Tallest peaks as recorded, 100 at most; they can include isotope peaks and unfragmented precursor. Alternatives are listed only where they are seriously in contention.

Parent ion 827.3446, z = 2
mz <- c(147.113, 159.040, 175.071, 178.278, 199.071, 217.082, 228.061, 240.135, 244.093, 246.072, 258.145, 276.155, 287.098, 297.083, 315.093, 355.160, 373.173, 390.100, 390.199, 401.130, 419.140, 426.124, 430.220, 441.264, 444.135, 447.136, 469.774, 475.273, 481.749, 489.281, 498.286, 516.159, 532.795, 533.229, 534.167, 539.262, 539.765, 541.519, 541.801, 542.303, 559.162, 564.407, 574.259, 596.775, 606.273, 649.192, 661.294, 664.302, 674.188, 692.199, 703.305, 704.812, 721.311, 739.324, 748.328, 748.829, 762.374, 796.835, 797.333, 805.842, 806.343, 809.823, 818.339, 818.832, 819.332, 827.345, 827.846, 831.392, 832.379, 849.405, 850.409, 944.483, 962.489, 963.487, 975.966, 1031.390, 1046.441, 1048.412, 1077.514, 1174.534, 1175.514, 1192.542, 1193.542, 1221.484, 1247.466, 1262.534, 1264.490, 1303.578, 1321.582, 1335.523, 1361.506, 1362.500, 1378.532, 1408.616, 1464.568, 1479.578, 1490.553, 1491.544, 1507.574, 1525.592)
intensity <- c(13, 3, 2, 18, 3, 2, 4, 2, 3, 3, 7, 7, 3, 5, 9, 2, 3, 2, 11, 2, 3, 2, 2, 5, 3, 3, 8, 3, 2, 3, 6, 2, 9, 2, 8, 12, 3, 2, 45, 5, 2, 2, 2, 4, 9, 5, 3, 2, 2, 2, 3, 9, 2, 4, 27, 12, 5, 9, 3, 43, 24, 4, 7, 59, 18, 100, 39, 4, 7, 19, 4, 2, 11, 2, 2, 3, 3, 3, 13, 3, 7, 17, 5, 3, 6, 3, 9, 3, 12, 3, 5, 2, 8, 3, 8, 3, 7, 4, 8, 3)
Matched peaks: 147.113 y(1) +K, 276.155 y(2) +E, 390.199 y(3) +N, 606.273 y(5) +SE, 762.374 y(6) +R, 849.405 y(7) +S, 962.489 y(8) +I, 481.749 y(8)++, 1077.514 y(9) +D, 539.262 y(9)++, 1192.542 y(10) +D, 596.775 y(10)++, 1321.582 y(11) +E, 661.294 y(11)++, 1408.616 y(12) +S, 704.812 y(12)++, 748.328 y(13)++ +S, 159.040 b(1) +(carb)-D, 246.072 b(2) +S, 692.199 b(6), 1048.412 b(9) +ISR, 1264.490 b(11) +SE, 1378.532 b(12) +N, 1507.574 b(13) +E, 258.145 y(2)-H2O, 373.173 y(3)-NH3, 831.392 y(7)-H2O, 832.379 y(7)-NH3, 944.483 y(8)-H2O, 1174.534 y(10)-H2O, 1175.514 y(10)-NH3, 1303.578 y(11)-H2O, 739.324 y(13)-H2O++, 228.061 b(2)-H2O, 315.093 b(3)-H2O, 444.135 b(4)-H2O, 559.162 b(5)-H2O, 674.188 b(6)-H2O, 1031.390 b(9)-NH3, 1247.466 b(11)-NH3, 1361.506 b(12)-NH3, 1490.553 b(13)-NH3, 1479.578 a(13), 818.339 precursor-H2O++, 818.832 precursor-NH3++, 827.345 precursor++, 175.071 SS internal, 199.071 SE-H2O internal, 217.082 SE internal, 244.093 EN internal, 419.140 SSED internal, 447.136 SEDD internal, 539.765 y(9)++ 13C, 748.829 y(13)++ 13C, 819.332 precursor-NH3++ 13C, 827.846 precursor++ 13C, 850.409 y(7) 13C, 963.487 y(8) 13C, 1193.542 y(10) 13C, 1362.500 b(12)-NH3 13C, 1491.544 b(13)-NH3 13C
Proposed peptides:
1) (carb)-DSSEDDISRSENEK 0.90
Formula: C62H100N20O33 | Theoretical neutral mass: 1652.6762 Da | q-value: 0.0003 | Protein match: ORC ubiquitin ligase 1 (OBI1, Q5W0B1) | Position in protein: 441-454 | Species: Homo sapiens | Measured neutral mass: 1652.675 Da

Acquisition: The study's record names Homo sapiens and Mus musculus. Sample conditions: genotype: JMJD5 catalytically dead mutant. Proteins were cut into peptides with trypsin. Instrument used: Orbitrap Fusion Lumos. Fragmentation used: HCD.